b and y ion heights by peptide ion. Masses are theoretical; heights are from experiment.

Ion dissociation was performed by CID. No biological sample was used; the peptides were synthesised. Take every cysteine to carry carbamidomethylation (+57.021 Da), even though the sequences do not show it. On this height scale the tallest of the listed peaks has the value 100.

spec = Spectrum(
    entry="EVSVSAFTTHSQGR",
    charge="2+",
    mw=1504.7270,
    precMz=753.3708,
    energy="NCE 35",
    peak_list=[(229.118, 2, "b2"), (232.140, 4, "y2"), (316.150, 4, "b3"), (360.199, 9, "y3"), (415.219, 2, "b4"), (447.231, 45, "y4"), (467.230, 7, "y8²⁺"), (502.749, 8, "y9²⁺"), (530.259, 1, "b10²⁺"), (546.265, 23, "y10²⁺"), (573.288, 4, "b6"), (584.290, 46, "y5"), (595.799, 27, "y11²⁺"), (639.315, 98, "y12²⁺"), (666.315, 1, "b13²⁺"), (685.338, 52, "y6"), (688.849, 16, "y13²⁺"), (720.356, 4, "b7"), (786.385, 90, "y7"), (821.404, 2, "b8"), (922.452, 2, "b9"), (933.454, 99, "y8"), (1004.491, 53, "y9"), (1059.510, 11, "b10"), (1091.523, 100, "y10"), (1146.543, 7, "b11"), (1190.591, 8, "y11"), (1274.601, 4, "b12"), (1277.623, 13, "y12"), (1331.623, 3, "b13"), (1376.692, 1, "y13")]
)

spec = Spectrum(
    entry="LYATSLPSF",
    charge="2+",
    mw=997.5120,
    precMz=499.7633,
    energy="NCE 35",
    peak_list=[(166.086, 31, "y1"), (253.118, 8, "y2"), (277.155, 7, "b2"), (348.192, 4, "b3"), (350.171, 100, "y3"), (449.239, 13, "b4"), (463.255, 26, "y4"), (536.271, 15, "b5"), (550.287, 8, "y5"), (649.356, 79, "b6"), (651.335, 4, "y6"), (722.372, 5, "y7"), (746.408, 4, "b7"), (833.440, 39, "b8"), (885.435, 1, "y8")]
)

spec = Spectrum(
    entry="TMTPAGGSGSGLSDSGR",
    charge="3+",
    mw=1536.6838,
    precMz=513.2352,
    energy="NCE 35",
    peak_list=[(160.090, 1, "y3²⁺"), (175.119, 1, "y1"), (232.140, 3, "y2"), (233.095, 2, "b2"), (261.119, 6, "y5²⁺"), (317.661, 9, "y6²⁺"), (319.172, 16, "y3"), (334.143, 1, "b3"), (346.172, 8, "y7²⁺"), (389.688, 6, "y8²⁺"), (418.199, 4, "y9²⁺"), (431.196, 1, "b4"), (434.199, 50, "y4"), (461.715, 2, "y10²⁺"), (502.233, 64, "b5"), (521.231, 100, "y5"), (554.255, 3, "y13²⁺"), (559.254, 1, "b6"), (602.781, 4, "y14²⁺"), (616.276, 1, "b7"), (634.315, 12, "y6"), (653.305, 4, "y15²⁺"), (691.337, 10, "y7"), (703.308, 1, "b8"), (760.329, 1, "b9"), (778.369, 1, "y8"), (835.390, 1, "y9"), (847.361, 1, "b10"), (904.383, 2, "b11"), (922.422, 1, "y10"), (1017.467, 1, "b12")]
)

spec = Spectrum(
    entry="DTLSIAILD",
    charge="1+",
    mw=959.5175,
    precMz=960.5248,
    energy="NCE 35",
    peak_list=[(330.166, 1, "b3"), (360.213, 1, "y3"), (431.250, 1, "y4"), (530.282, 3, "b5"), (544.334, 2, "y5"), (601.319, 28, "b6"), (631.366, 2, "y6"), (714.403, 78, "b7"), (744.450, 1, "y7"), (827.487, 100, "b8"), (845.498, 1, "y8")]
)

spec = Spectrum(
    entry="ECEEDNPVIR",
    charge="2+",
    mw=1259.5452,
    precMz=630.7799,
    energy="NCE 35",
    peak_list=[(175.119, 1, "y1"), (288.203, 22, "y2"), (290.081, 4, "b2"), (299.687, 1, "y5²⁺"), (357.201, 1, "y6²⁺"), (387.271, 5, "y3"), (419.123, 2, "b3"), (421.722, 1, "y7²⁺"), (484.324, 100, "y4"), (486.243, 6, "y8²⁺"), (548.166, 3, "b4"), (566.259, 4, "y9²⁺"), (598.367, 35, "y5"), (663.193, 5, "b5"), (713.394, 39, "y6"), (777.236, 4, "b6"), (842.437, 27, "y7"), (874.288, 1, "b7"), (971.479, 19, "y8"), (973.357, 5, "b8"), (1086.441, 7, "b9"), (1131.510, 1, "y9")]
)

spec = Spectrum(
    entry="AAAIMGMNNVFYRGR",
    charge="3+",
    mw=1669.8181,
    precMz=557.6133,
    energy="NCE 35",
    peak_list=[(175.119, 1, "y1"), (194.624, 1, "y3²⁺"), (214.119, 9, "b3"), (232.140, 1, "y2"), (276.156, 1, "y4²⁺"), (327.203, 13, "b4"), (349.690, 2, "y5²⁺"), (388.242, 1, "y3"), (399.224, 2, "y6²⁺"), (456.246, 5, "y7²⁺"), (458.243, 18, "b5"), (513.267, 17, "y8²⁺"), (515.265, 4, "b6"), (551.305, 1, "y4"), (578.788, 8, "y9²⁺"), (607.298, 76, "y10²⁺"), (646.305, 2, "b7"), (672.819, 100, "y11²⁺"), (698.373, 1, "y5"), (720.350, 1, "b13²⁺"), (729.361, 41, "y12²⁺"), (760.348, 1, "b8"), (764.879, 75, "y13²⁺"), (797.442, 1, "y6"), (800.398, 3, "y14²⁺"), (874.391, 1, "b9"), (911.485, 4, "y7"), (973.459, 1, "b10"), (1025.528, 1, "y8"), (1120.528, 1, "b11")]
)

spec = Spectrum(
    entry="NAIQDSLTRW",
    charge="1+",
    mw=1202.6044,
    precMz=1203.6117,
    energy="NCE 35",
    peak_list=[(361.198, 1, "y2"), (427.230, 1, "b4"), (462.246, 1, "y3"), (542.257, 1, "b5"), (575.330, 2, "y4"), (629.289, 2, "b6"), (662.362, 100, "y5"), (742.373, 2, "b7"), (777.389, 5, "y6"), (843.421, 1, "b8"), (905.448, 1, "y7"), (999.522, 20, "b9"), (1018.532, 4, "y8"), (1089.569, 5, "y9")]
)

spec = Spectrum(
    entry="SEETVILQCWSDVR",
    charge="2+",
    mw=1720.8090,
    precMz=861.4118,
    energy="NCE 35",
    peak_list=[(274.187, 11, "y2"), (389.214, 9, "y3"), (447.172, 3, "b4"), (476.246, 19, "y4"), (532.253, 6, "y8²⁺"), (546.241, 21, "b5"), (588.795, 7, "y9²⁺"), (638.329, 8, "y10²⁺"), (659.325, 23, "b6"), (662.326, 49, "y5"), (688.853, 15, "y11²⁺"), (753.375, 18, "y12²⁺"), (772.409, 25, "b7"), (817.896, 43, "y13²⁺"), (822.356, 100, "y6"), (900.467, 11, "b8"), (950.415, 66, "y7"), (1060.498, 36, "b9"), (1063.499, 67, "y8"), (1176.583, 63, "y9"), (1246.577, 11, "b10"), (1275.651, 8, "y10"), (1333.609, 5, "b11"), (1376.699, 4, "y11"), (1448.636, 12, "b12"), (1547.705, 20, "b13")]
)